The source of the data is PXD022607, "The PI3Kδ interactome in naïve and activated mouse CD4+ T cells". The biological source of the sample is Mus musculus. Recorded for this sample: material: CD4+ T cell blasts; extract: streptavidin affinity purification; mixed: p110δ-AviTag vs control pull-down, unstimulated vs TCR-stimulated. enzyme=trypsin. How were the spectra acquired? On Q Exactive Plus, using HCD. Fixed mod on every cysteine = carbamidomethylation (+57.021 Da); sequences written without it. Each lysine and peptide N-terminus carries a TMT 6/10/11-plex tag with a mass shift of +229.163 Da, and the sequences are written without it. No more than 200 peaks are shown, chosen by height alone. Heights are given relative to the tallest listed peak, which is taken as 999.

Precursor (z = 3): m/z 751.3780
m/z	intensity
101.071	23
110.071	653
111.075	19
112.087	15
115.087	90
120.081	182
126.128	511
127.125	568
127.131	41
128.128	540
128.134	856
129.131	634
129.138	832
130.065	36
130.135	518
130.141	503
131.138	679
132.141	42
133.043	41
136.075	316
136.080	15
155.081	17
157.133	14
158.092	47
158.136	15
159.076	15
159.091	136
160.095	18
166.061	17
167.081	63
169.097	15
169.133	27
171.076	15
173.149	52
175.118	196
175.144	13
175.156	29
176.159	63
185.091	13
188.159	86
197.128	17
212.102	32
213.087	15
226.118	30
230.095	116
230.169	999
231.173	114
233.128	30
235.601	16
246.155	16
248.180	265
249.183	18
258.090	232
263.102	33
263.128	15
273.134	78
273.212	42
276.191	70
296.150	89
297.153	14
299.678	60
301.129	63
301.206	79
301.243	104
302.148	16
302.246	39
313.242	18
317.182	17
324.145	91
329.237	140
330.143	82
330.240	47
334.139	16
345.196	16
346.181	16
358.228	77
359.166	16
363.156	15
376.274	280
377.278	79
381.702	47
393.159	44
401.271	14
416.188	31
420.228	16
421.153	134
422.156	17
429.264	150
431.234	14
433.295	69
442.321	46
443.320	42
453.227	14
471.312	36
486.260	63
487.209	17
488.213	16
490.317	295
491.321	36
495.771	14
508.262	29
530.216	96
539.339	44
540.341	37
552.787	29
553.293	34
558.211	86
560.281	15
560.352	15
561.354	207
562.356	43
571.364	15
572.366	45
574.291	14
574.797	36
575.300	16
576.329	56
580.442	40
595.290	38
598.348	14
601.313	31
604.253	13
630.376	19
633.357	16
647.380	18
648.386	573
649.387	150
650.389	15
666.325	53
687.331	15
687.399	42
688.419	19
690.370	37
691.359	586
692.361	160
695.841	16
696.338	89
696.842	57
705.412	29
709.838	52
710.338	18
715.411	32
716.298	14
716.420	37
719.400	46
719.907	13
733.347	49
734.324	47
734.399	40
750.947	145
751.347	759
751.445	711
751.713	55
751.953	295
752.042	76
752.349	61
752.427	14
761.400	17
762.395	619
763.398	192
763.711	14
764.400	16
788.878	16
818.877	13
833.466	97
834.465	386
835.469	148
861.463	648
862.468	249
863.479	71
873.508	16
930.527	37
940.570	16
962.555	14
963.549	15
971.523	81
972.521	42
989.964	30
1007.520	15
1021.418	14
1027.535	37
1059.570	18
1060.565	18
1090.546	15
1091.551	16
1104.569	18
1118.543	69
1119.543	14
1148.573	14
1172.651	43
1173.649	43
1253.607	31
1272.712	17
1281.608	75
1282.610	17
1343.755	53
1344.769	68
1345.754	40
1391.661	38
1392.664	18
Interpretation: AGAFDAVPCYHWSAGGK
Confidence in the match: 99%
Mods: only the fixed ones; Mass error: -5.7 ppm; Matched intensity: 72%; Bonds covered: 15 of 16; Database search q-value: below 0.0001; Protein match: Monofunctional C1-tetrahydrofolate synthase, mitochondrial (Mthfd1l, Q3V3R1); Location: 819-835; Organism: Mus musculus; Neutral mass: 2251.112 Da; Order not fixed by the main ion series: P8-C9
Assignments:
376.274	y1
433.295	y2
490.317	y3
561.354	y4
648.386	y5
834.465	y6
971.523	y7
486.260	y7^2
1391.661	y10
696.338	y10^2
301.206	b1
358.228	b2
429.264	b3
576.329	b4
691.359	b5
762.395	b6
861.463	b7
1118.543	b9
1281.608	b10
709.838	b11^2
630.376	y5-H2O
687.331	y10-H2O^2
273.212	a1
401.271	a3
734.399	a6
833.466	a7
1090.546	a9
1253.607	a10
159.076	internal SA
169.133	internal VP-CO
197.128	internal VP
230.095	internal PC-CO
258.090	internal PC
263.102	internal FD
273.134	internal YH-CO
296.150	internal HW-CO
301.129	internal YH
324.145	internal HW
334.139	internal AFD
421.153	internal PCY
487.209	internal YHW
558.211	internal PCYH
110.071	H immonium
120.081	F immonium
133.043	C(cam) immonium
136.075	Y immonium
159.091	W immonium
230.169	tag ion
126.128	reporter
127.125	reporter
127.131	reporter
128.128	reporter
128.134	reporter
129.131	reporter
129.138	reporter
130.135	reporter
130.141	reporter
131.138	reporter
111.075	H immonium iso1
132.141	reporter iso1
160.095	W immonium iso1
231.173	tag ion iso1
297.153	internal HW-CO iso1
377.278	y1 iso1
422.156	internal PCY iso1
491.321	y3 iso1
562.356	y4 iso1
649.387	y5 iso1
650.389	y5 iso2
692.361	b5 iso1
696.842	y10^2 iso1
710.338	b11^2 iso1
763.398	b6 iso1
764.400	b6 iso2
835.469	y6 iso1
862.468	b7 iso1
863.479	b7 iso2
972.521	y7 iso1
1091.551	a9 iso1
1119.543	b9 iso1
1282.610	b10 iso1
1392.664	y10 iso1